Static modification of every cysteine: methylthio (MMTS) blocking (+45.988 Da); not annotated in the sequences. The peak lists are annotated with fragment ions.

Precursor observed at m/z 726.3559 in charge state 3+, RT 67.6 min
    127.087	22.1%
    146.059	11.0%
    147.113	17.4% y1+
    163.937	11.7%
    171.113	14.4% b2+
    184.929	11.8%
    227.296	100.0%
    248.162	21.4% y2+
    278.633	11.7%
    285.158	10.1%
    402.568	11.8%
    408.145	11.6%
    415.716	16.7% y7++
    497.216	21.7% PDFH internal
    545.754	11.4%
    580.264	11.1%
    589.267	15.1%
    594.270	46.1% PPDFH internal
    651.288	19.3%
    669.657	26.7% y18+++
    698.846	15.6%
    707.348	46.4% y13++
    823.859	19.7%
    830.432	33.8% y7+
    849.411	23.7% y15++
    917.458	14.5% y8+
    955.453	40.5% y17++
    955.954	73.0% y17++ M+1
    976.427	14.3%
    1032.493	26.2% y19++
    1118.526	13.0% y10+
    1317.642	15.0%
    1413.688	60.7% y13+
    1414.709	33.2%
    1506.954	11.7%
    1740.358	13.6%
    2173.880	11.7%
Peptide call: LGPPDFHPPTSNSPEENLTK
Certainty: 0.99
Elemental formula: C96H145N25O33; Calculated mass: 2176.0437 Da; Intensity explained: 56%; Backbone bonds with an ion: 10 of 19; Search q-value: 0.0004; Residues the ladder does not order: P4-D5, F6-H7, P8-T10, S11-N12, P14-L18

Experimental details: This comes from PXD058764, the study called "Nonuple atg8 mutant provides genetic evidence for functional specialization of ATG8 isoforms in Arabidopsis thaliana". Organism of origin: Arabidopsis thaliana. Sample conditions: strain: Col-0; material: seedlings, 7-day-old; extract: streptavidin pull-down of biotinylated proteins, on-bead trypsin digest. The proteins had been digested by trypsin. Instrument used: Orbitrap Exploris 480. Fragmentation used: HCD.